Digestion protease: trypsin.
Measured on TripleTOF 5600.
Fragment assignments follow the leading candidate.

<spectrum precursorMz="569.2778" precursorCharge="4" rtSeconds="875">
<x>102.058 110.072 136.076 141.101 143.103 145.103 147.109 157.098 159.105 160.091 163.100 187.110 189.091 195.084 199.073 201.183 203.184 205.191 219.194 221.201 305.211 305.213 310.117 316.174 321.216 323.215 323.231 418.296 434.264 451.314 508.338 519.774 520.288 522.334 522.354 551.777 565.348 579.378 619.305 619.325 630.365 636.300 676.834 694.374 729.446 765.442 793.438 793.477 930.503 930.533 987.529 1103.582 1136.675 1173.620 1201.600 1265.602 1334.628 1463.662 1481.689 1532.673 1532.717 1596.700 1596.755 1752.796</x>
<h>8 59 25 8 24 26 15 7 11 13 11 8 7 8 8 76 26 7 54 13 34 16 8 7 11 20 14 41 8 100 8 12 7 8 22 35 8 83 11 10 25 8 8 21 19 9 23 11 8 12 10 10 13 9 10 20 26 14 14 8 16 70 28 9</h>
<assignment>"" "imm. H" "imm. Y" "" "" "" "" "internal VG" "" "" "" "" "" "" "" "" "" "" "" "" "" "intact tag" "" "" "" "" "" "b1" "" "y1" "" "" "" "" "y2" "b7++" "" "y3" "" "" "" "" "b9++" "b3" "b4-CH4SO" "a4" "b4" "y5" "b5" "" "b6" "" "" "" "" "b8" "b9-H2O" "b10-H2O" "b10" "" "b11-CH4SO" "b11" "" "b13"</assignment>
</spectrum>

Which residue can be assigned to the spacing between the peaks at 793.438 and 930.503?
The match is histidine (H): gap 137.065, residue mass 137.059.

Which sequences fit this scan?
(itraq8)-LM(ox)EVHGDYSEDVGAK(itraq8)
ID confidence: 99%
Competing matches: none in contention

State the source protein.
Small ribosomal subunit protein eS1 (Ahy_B09g100152, A0A444XVW0), residues 228 to 242; number of other genes with the same peptide: 1.

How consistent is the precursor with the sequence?
Error in ppm: -28.0 (calculated m/z 569.2938).

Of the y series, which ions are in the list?
y1, y2, y3 and y5.